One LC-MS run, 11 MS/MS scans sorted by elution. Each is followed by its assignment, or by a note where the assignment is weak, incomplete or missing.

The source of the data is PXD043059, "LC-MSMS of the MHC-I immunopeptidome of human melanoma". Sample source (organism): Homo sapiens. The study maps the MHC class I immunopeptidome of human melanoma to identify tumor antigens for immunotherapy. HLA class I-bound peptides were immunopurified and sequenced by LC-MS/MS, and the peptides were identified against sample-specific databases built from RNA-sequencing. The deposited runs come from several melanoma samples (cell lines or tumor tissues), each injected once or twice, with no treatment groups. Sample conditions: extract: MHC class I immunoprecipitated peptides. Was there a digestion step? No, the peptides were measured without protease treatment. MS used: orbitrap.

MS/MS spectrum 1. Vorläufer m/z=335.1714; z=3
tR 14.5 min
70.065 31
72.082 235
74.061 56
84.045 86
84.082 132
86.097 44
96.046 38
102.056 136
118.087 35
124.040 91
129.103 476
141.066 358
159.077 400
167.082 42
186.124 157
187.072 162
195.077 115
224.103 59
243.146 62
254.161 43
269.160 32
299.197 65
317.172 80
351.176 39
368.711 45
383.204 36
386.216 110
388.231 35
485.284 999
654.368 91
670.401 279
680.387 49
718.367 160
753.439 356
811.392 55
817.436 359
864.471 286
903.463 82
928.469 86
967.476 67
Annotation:
ion	m/z
y1 +V	118.087
y3 +RN	388.231
y4 +P	485.284
y4^2	243.146
y6 +GK	670.401
y7 +M(ox)	817.436
b2 +GE	187.072
y7-64	753.439
y8-18	928.469
a2	159.077
internal GK	186.124
internal PR	254.161
P immonium	70.065
V immonium	72.082
E-18 immonium	84.045
K-17 immonium	84.082
E immonium	102.056
What it could be:
- GEM(ox)GKPRNV (prob. 99%)
Precursor mass error: +0.7 ppm; Bond coverage: 5 of 8; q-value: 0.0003; From protein: GDP-mannose 4,6 dehydratase (GMDS, O60547); Location: 17-25; Precursor neutral mass: 1002.492 Da

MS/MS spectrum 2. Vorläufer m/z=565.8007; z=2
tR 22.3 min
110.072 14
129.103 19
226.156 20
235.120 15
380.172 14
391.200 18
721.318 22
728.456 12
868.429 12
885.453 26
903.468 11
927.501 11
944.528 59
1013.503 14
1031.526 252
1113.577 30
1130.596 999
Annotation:
ion	m/z
y6	728.456
y8 +SE	944.528
b8	885.453
b9 +Q	1013.503
y8-17	927.501
b8-17	868.429
prec	1130.596
What it could be:
- GESERAVRQV (prob. 90%)
Precursor mass error: +2.5 ppm; Bond coverage: 4 of 9; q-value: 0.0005; From protein: Nuclear valosin-containing protein-like (NVL, O15381); Location: 657-666; Precursor neutral mass: 1129.587 Da

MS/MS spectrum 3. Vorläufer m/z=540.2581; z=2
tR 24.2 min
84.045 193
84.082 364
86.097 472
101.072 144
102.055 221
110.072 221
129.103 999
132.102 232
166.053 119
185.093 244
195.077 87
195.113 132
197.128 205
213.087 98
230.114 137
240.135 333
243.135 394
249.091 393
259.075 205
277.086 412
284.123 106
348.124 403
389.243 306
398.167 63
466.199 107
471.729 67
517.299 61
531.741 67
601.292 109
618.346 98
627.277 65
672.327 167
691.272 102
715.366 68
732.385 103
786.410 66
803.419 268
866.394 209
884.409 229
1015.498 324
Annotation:
ion	m/z
y1 +I	132.102
y3 +KE	389.243
y4 +Q	517.299
y5 +T	618.346
y6 +N	732.385
y7 +A	803.419
b2 +M(ox)E	277.086
b3 +A	348.124
b6 +NTQ	691.272
y2-18	243.135
y6-17	715.366
y7-17	786.410
b2-64	213.087
b2-18	259.075
b3-64	284.123
b4-64	398.167
b6-64	627.277
b8-64	884.409
b8-17^2	466.199
a2	249.091
prec-17^2	531.741
internal TQ	230.114
E-18 immonium	84.045
K-17 immonium	84.082
L/I immonium	86.097
Q immonium	101.072
E immonium	102.055
What it could be:
- M(ox)EANTQKEI (prob. 99%)
Precursor mass error: +4.8 ppm; Bond coverage: 6 of 8; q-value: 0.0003; From protein: Ribosomal protein S6 kinase alpha-5 (RPS6KA5, O75582); Location: 461-469; Precursor neutral mass: 1078.502 Da

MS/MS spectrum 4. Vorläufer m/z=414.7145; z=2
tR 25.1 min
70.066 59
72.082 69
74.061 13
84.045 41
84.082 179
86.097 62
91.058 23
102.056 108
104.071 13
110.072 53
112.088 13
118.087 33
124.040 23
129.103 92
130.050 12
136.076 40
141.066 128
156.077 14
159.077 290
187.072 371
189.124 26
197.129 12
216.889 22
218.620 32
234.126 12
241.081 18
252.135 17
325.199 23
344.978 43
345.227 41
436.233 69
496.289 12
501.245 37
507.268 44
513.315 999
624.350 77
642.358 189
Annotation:
ion	m/z
y1 +V	118.087
y2 +A	189.124
y3 +R	345.227
y5 +PA	513.315
y6 +E	642.358
b2 +GE	187.072
y5-17	496.289
y6-18	624.350
a2	159.077
internal PAR	325.199
P immonium	70.066
V immonium	72.082
E-18 immonium	84.045
E immonium	102.056
R-17 immonium	112.088
What it could be:
- GEEPARAV (prob. 99%)
Precursor mass error: +0.9 ppm; Bond coverage: 5 of 7; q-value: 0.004; From protein: Polycystin-1 (PKD1, P98161); Location: 395-402; Precursor neutral mass: 827.414 Da

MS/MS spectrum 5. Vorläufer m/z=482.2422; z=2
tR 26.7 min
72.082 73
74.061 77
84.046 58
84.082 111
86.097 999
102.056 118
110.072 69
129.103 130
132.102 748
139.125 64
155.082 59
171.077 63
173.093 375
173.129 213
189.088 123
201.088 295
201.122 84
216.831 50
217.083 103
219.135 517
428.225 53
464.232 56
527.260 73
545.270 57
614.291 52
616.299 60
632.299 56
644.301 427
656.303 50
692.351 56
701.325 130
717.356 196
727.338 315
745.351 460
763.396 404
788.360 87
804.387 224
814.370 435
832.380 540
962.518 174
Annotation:
ion	m/z
y1 +I	132.102
y2 +S	219.135
y6	692.351
y7 +A	763.396
b2 +AE	201.088
b4 +AR	428.225
b6 +SE	644.301
b7 +T	745.351
b8 +S	832.380
y2-18	201.122
b7-18	727.338
b8-18	814.370
a2	173.093
a7	717.356
a8	804.387
internal TS-18	171.077
internal TS	189.088
internal SE	217.083
T immonium	74.061
E-18 immonium	84.046
L/I immonium	86.097
E immonium	102.056
What it could be:
- AEARSETSI (prob. 99%)
Precursor mass error: +3.1 ppm; Bond coverage: 6 of 8; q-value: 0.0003; From protein: Receptor-type tyrosine-protein phosphatase S (PTPRS, Q13332); Location: 533-541; Precursor neutral mass: 962.470 Da

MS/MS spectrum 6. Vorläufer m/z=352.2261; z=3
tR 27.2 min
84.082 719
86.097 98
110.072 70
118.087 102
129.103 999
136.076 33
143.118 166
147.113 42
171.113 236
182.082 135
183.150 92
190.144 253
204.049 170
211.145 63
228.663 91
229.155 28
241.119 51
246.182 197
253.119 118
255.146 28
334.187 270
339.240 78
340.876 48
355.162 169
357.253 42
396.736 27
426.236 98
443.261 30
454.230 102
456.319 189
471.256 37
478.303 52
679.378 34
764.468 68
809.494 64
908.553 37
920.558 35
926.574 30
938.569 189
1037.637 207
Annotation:
ion	m/z
y1 +V	118.087
y2 +K	246.182
y4 +PI	456.319
y4^2	228.663
y8	926.574
b4	471.256
b7 +KPI	809.494
y2-17	229.155
y8-18	908.553
b2-17	241.119
b3-17	355.162
b4-17	454.230
b6-17	679.378
b7-17^2	396.736
b8-17	920.558
a4	443.261
internal KPI	339.240
K-17 immonium	84.082
L/I immonium	86.097
What it could be:
- KENVKPIKV (prob. 99%)
Precursor mass error: +1.7 ppm; Bond coverage: 5 of 8; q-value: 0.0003; From protein: Remodeling and spacing factor 1 (RSF1, Q96T23); Location: 316-324; Precursor neutral mass: 1053.656 Da

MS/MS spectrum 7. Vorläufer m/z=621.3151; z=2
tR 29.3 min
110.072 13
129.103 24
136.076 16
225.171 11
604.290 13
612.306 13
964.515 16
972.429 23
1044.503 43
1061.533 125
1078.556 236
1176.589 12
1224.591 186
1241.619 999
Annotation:
ion	m/z
y7	972.429
prec-18^2	612.306
prec	1241.619
H immonium	110.072
Y immonium	136.076
What it could be:
- RLHYYRGNY (prob. 60%)
Precursor neutral mass: 1240.616 Da

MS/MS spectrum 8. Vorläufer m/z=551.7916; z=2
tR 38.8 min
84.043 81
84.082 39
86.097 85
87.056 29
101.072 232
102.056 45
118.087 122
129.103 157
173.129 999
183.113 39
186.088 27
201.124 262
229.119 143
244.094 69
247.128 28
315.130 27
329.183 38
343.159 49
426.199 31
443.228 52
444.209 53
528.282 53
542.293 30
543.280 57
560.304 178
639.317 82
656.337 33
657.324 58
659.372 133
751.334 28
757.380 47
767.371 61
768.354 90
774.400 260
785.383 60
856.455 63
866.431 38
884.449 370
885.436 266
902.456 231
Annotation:
ion	m/z
y1 +V	118.087
y2 +E	247.128
y5 +KGQ	560.304
y6 +V	659.372
y7 +D	774.400
y8 +Q	902.456
b2 +SL	201.124
b3 +Q	329.183
b4 +D	444.209
b5 +V	543.280
b8 +KGQ	856.455
y2-18	229.119
y5-18	542.293
y7-17	757.380
y8-18	884.449
y8-17	885.436
b2-18	183.113
b4-18	426.199
a2	173.129
internal GQ	186.088
internal QD	244.094
internal GQE	315.130
internal QDV	343.159
internal KGQE	443.228
E-18 immonium	84.043
K-17 immonium	84.082
L/I immonium	86.097
Q immonium	101.072
E immonium	102.056
What it could be:
- SLQDVKGQEV (prob. 99%)
Precursor mass error: +1.9 ppm; Bond coverage: 6 of 9; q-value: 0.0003; From protein: P2X purinoceptor 7 (P2RX7, Q99572); Location: 420-429; Precursor neutral mass: 1101.569 Da

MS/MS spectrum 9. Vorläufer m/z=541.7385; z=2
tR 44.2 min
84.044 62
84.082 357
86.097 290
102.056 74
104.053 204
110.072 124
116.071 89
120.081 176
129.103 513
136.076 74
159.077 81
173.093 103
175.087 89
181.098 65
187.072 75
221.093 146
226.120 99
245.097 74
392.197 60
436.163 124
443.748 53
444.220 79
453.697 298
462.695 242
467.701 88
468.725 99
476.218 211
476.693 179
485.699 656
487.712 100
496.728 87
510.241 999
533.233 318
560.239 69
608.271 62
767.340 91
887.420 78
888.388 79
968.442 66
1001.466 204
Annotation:
ion	m/z
y3 +NKM	392.197
y5 +TD	608.271
y8^2 +PM(ox)V	476.218
y8-64^2	444.220
y8-17^2	467.701
prec-17^2	533.233
K-17 immonium	84.082
M immonium	104.053
What it could be:
- MPM(ox)VTDNKM (prob. 70%)
- M(ox)PMVTDNKM (prob. 20%)
From protein: Serine/threonine-protein kinase ATR (ATR, Q13535); Location: 2050-2058; Precursor neutral mass: 1081.462 Da

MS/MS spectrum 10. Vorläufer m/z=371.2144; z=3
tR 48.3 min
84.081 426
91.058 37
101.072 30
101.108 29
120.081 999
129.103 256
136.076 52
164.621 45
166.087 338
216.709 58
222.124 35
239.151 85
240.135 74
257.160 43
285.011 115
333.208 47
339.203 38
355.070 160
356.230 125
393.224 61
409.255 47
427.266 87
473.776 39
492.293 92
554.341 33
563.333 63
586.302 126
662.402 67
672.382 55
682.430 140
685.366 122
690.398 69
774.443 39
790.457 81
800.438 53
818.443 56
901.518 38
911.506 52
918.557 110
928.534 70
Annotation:
ion	m/z
y1 +F	166.087
y4 +RYT	586.302
y5 +V	685.366
b2 +KQ	257.160
b3 +V	356.230
b4 +A	427.266
b6 +VR	682.430
b8^2 +YT	473.776
b2-18	239.151
b2-17	240.135
b3-17	339.203
b4-18	409.255
b6-17^2	333.208
b8-18	928.534
a1	101.108
K-17 immonium	84.081
Q immonium	101.072
F immonium	120.081
Y immonium	136.076
What it could be:
- KQVAVRYTF (prob. 99%)
Precursor mass error: +2.5 ppm; Bond coverage: 6 of 8; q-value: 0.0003; From protein: Protein phosphatase 1 regulatory subunit 3D (PPP1R3D, O95685); Location: 202-210; Precursor neutral mass: 1110.621 Da

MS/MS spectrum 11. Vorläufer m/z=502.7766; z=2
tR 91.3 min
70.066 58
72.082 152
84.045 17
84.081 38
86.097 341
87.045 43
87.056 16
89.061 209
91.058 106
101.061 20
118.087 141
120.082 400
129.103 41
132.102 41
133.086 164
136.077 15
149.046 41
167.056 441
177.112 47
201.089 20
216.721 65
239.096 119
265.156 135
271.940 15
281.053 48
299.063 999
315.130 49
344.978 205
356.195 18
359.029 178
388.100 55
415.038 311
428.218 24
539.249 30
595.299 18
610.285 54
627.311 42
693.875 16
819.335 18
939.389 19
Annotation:
ion	m/z
y1 +V	118.087
y2 +F	265.156
b2 +AE	201.089
b3 +N	315.130
b4 +L	428.218
b6 +QA	627.311
b5-17	539.249
b6-17	610.285
internal NLQ	356.195
V immonium	72.082
E-18 immonium	84.045
L/I immonium	86.097
N immonium	87.056
F immonium	120.082
What it could be:
- AENLQALFV (prob. 99%)
Precursor mass error: +4.8 ppm; Bond coverage: 6 of 8; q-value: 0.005; From protein: Serine/threonine-protein kinase mTOR (MTOR, P42345); Location: 690-698; Precursor neutral mass: 1003.539 Da